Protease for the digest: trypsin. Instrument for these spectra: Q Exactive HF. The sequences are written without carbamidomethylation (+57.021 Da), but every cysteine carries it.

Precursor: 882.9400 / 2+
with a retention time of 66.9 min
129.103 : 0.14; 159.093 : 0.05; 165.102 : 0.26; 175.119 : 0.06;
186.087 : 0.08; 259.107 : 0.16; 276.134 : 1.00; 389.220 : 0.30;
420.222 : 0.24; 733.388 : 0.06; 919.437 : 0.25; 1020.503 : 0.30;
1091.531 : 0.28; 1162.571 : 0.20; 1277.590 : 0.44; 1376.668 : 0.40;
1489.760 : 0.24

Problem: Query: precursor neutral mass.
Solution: 1763.865 Da = 2 × (m/z − 1.00728).

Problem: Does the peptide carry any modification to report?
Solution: No reportable modification.

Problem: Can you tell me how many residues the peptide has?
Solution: Its length is 17 residues.

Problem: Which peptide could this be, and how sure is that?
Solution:
* FQIVDAATGEVVDSSAR (prob. 0.99)

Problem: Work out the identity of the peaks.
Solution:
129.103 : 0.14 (?); 159.093 : 0.05 (?); 165.102 : 0.26 (?); 175.119 : 0.06 (y1);
186.087 : 0.08 (?); 259.107 : 0.16 (b2-NH3); 276.134 : 1.00 (b2); 389.220 : 0.30 (b3);
420.222 : 0.24 (y4); 733.388 : 0.06 (y7); 919.437 : 0.25 (y9); 1020.503 : 0.30 (y10);
1091.531 : 0.28 (y11); 1162.571 : 0.20 (y12); 1277.590 : 0.44 (y13); 1376.668 : 0.40 (y14);
1489.760 : 0.24 (y15)